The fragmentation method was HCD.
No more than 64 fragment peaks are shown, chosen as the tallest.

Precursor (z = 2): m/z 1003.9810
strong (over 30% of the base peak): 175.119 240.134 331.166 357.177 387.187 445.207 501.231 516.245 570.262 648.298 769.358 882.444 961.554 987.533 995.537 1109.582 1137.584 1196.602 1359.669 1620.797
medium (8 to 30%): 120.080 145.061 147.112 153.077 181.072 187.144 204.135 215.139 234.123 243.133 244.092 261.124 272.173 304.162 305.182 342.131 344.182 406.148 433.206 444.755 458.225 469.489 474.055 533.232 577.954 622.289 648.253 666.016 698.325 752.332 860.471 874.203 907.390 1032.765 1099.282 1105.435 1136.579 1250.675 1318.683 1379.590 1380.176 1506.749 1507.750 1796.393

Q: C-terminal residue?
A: R (arginine).

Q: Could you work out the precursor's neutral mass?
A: The neutral mass is 2005.947 Da, from (m/z − 1.00728) × 2.

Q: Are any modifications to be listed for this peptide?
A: Yes: carbamylation on the N-terminus.

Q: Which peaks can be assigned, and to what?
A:
- y1, 175.119
- y2, 304.162
- y3, 433.206
- y4, 570.262
- y5, 698.325
- y6, 769.358
- y7, 882.444
- y8, 995.537
- y9, 1109.582
- y10, 1196.602
- y11, 1359.669
- y12, 1506.749
- y13, 1620.797
- b1, 145.061
- b3, 387.187
- b4, 501.231
- b5, 648.298
- y6-NH3, 752.332
- b2-H2O, 240.134
- LE-CO internal, 215.139
- LE internal, 243.133
- EN internal, 244.092
- LEN internal, 357.177
- Imm-F, 120.080
- y12 13C, 1507.750

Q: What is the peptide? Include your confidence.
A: [Carbamyl]-TLENFYSNLIAQHEER, probability 0.99

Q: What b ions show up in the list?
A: b1, b3, b4 and b5.

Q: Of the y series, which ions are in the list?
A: y1, y2, y3, y4, y5, y6, y7, y8, y9, y10, y11, y12 and y13.

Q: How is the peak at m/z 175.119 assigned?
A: The m/z 175.119 peak is y1, meaning the last residue (R), charge 1+.